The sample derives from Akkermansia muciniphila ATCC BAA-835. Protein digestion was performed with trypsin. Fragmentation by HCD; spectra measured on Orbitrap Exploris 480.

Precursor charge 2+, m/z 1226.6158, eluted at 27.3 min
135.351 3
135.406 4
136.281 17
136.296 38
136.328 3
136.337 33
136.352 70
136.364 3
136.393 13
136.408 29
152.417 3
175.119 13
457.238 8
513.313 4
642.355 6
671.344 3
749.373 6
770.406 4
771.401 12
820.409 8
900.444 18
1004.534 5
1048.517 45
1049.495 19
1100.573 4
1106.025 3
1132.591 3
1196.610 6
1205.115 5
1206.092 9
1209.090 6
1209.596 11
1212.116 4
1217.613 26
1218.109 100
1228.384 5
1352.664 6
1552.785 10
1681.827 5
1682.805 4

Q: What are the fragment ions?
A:
* 175.119 = y1
* 513.313 = b4
* 642.355 = b5
* 749.373 = y7
* 771.401 = b6
* 820.409 = y8
* 900.444 = b7
* 1004.534 = y10
* 1048.517 = y19^2
* 1100.573 = b9
* 1106.025 = y20^2
* 1132.591 = y11
* 1217.613 = parent-18^2
* 1218.109 = parent-17^2
* 1352.664 = y13
* 1552.785 = y15
* 1681.827 = y16

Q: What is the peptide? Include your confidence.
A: KIDREEESLGYQAIAGGFQGQR
Conf.: 99%

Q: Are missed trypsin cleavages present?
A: 2, C-terminal to K1 and R4.

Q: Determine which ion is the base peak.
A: m/z 1218.109 is identified as parent-17^2, representing the whole peptide after loss of ammonia.

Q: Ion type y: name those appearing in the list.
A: y1, y7, y8, y10, y11, y13, y15, y16, y19 and y20.